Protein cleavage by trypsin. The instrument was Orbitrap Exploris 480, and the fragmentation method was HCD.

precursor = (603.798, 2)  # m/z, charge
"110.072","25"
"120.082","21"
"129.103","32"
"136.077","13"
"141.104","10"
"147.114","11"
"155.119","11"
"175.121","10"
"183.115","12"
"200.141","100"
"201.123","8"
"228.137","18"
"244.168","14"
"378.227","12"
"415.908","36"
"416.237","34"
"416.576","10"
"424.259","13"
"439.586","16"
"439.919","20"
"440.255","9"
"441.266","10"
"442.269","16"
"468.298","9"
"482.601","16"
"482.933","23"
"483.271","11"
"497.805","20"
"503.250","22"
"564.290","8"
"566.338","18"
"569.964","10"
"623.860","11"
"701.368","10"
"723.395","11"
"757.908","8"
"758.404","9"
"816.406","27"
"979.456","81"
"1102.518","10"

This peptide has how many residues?
It contains 10 residues.

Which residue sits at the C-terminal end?
Lysine [K].

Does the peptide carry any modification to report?
Negative.

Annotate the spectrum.
| m/z | ion |
|---|---|
| 129.103 | y1-H2O |
| 136.077 | imm(Y) |
| 147.114 | y1 |
| 200.141 | a2 |
| 228.137 | b2 |
| 244.168 | y2 |
| 424.259 | y4-H2O |
| 442.269 | y4 |
| 701.368 | y6 |
| 816.406 | y7 |
| 979.456 | y8 |

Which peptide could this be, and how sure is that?
NIYDQMPTPK [confident, 99%]

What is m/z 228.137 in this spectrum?
The ion b2 gives the peak at m/z 228.137; it corresponds to the first 2 residues (NI), charge 1+.

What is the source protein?
NADH-quinone oxidoreductase subunit B (C3Y92_19025, A0A4P6HUP2, Solidesulfovibrio carbinolicus), residues 74 to 83.

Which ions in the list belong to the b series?
b2.